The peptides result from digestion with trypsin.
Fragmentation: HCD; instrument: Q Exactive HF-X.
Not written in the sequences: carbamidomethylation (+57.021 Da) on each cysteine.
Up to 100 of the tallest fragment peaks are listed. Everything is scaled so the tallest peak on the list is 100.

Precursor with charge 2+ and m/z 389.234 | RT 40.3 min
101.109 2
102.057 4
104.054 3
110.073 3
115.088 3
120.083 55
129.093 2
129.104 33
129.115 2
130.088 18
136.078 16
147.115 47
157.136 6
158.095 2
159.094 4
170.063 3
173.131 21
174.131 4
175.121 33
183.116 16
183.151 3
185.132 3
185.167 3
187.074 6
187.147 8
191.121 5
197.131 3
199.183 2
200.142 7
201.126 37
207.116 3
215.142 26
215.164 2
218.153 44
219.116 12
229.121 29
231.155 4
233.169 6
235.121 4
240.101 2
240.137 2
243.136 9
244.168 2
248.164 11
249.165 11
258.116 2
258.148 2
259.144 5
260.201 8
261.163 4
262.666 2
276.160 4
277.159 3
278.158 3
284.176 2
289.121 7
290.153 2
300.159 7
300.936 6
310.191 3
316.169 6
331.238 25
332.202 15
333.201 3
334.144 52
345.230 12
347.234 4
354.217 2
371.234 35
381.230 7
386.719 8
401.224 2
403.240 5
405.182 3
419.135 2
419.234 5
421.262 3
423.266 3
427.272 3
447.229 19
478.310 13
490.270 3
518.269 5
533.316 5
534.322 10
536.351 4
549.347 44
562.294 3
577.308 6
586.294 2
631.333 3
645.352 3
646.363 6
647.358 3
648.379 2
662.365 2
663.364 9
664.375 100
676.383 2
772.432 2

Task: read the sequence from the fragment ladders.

Since the precursor at m/z 389.234 has charge 2+, its neutral mass is 776.453 Da.

y series, read from the C-terminus, starting from water plus a proton (19.018):
y1 147.115: +128.097 = K
y2 218.153: +71.038 = A
y3 331.238: +113.085 = L/I
y4 478.310: +147.072 = F
y5 549.347: +71.037 = A
y6 664.375: +115.028 = D
Interval from the last y ion to the full peptide (MH+): 113.09 = L/I

From a start of one proton (1.007), the b ions read from the N-terminal end:
b2 229.121: +228.114 = a gap (could be D + L/I, or E + V, in either order)
b3 300.159: +71.038 = A
b4 447.229: +147.070 = F
Spacing between the final b ion and MH+ minus water: 312.22 = a gap consistent with R + R

The matched peptide is IDAFIAK, calculated mass 776.443 Da. The masses do not tell L from I, so that choice is not read from the ladders.

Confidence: near certain
Annotated peaks: y6 at 664.375 | immonium F at 120.083 | internal-DAF at 334.144 | y1 at 147.115 | y2 at 218.153 | y5 at 549.347 | a2 at 201.126 | y1-H2O at 129.104 | b2 at 229.121 | y3 at 331.238 | b4 at 447.229 | y1-NH3 at 130.088 | internal-AFI at 332.202 | y4 at 478.310 | internal-AF at 219.116 | b3 at 300.159 | y2-H2O at 200.142 | internal-DA at 187.074 | internal-FI-CO at 233.169 | internal-IA-CO at 157.136 | y6-H2O at 646.363 | a4 at 419.234 | internal-AF-CO at 191.121 | internal-AFIA at 403.240 | internal-FI at 261.163 | internal-IA at 185.132 | immonium K at 101.109